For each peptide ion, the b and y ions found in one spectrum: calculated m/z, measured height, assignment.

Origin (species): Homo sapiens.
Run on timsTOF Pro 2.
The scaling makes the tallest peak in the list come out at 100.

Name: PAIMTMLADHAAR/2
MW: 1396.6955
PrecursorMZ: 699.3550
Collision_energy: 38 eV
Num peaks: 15
282.181 52 b3
317.193 9 y3
413.222 42 b4
454.252 86 y4
514.269 17 b5
569.279 50 y5
640.316 44 y6
753.400 100 y7
758.394 36 b7
884.441 67 y8
985.488 55 y9
1116.529 64 y10
1223.591 40 b12
1229.613 33 y11
1300.650 45 y12

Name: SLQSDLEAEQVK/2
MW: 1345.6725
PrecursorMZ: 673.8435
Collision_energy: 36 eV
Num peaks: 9
329.182 77 b3
374.240 69 y3
416.214 100 b4
574.320 55 y5
703.362 100 y6
816.446 86 y7
931.473 26 y8
1018.505 29 y9
1146.564 43 y10

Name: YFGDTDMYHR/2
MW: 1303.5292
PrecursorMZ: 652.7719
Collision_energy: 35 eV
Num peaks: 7
483.187 49 b4
606.282 41 y4
721.309 18 y5
822.356 100 y6
937.383 51 y7
994.405 8 y8
1141.473 47 y9

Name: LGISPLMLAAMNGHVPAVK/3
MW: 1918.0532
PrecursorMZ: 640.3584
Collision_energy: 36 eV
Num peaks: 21
246.181 38 y2
284.197 45 b3
317.218 23 y3
371.229 31 b4
414.271 100 y4
468.282 20 b5
476.755 45 y9(2+)
547.792 46 y11(2+)
650.398 49 y6
669.855 72 y13(2+)
707.420 35 y7
712.406 17 b7
726.397 40 y14(2+)
821.463 15 y8
903.492 30 y18(2+)
952.503 27 y9
1023.540 61 y10
1094.578 32 y11
1207.662 7 y12
1338.702 35 y13
1451.786 33 y14

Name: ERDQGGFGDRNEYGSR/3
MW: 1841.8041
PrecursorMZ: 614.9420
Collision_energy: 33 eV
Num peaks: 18
286.151 50 b2
319.172 57 y3
401.178 57 b3
441.215 100 y7(2+)
482.236 40 y4
527.239 70 y9(2+)
529.237 56 b4
586.258 50 b5
600.773 55 y10(2+)
611.278 64 y5
629.284 37 y11(2+)
657.795 79 y12(2+)
721.824 78 y13(2+)
725.321 35 y6
762.827 84 b13(2+)
847.369 43 b8
962.396 85 b9
1200.539 53 y10